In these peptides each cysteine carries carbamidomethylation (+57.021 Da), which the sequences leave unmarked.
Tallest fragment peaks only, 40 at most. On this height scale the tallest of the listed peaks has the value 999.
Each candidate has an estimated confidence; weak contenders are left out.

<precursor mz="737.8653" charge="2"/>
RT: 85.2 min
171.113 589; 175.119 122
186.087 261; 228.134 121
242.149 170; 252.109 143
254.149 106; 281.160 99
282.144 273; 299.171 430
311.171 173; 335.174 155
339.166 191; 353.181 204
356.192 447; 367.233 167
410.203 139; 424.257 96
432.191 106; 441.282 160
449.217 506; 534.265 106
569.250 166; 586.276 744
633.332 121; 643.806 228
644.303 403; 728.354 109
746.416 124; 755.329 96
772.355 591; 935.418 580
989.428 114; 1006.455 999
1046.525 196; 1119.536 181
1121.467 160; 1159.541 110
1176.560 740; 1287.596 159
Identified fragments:
- y8, 1006.455
- y5, 586.276
- y10, 1176.560
- y6, 772.355
- b2, 171.113
- y7, 935.418
- y4, 449.217
- b4, 356.192
- b3, 299.171
- y11-NH3++, 644.303
- b3-NH3, 282.144
- internal QG, 186.087
- b4-NH3, 339.166
- y9, 1119.536
- internal LQ, 242.149
- y5-NH3, 569.250
- y11-NH3, 1287.596
- y3, 335.174
- internal HN, 252.109
- y8-NH3, 989.428
- y10-NH3, 1159.541
- y4-NH3, 432.191
- b3-H2O, 281.160
- y6-NH3, 755.329
Proposed peptide: GLQGLAYWHNGMK - very high
Mods: none | Mass error: -1.8 ppm | Explained intensity: 78% | Cleavages seen: 9 of 12 | Protein's organism: Ruegeria pomeroyi
Probable second peptide in the scan: ETALQAGGGIPASDQALVNASSR/3 at m/z 738.37, with y1 175.119, y5 534.265, y6 633.332, b8 728.354, y7 746.416

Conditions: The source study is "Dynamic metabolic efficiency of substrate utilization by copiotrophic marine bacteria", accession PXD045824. Organisms in this study: Alteromonas macleodii and Ruegeria pomeroyi DSS-3. Protein extracts, tryptic digest; trap and C18 Reprosil-Gold nanoLC column, 190 min formic acid/acetonitrile gradient; Orbitrap Fusion, orbitrap MS1 at 240000 resolution, data-dependent ion-trap MS/MS, label-free. Proteins were subjected to digestion with trypsin. Note that the instrument was Orbitrap Fusion.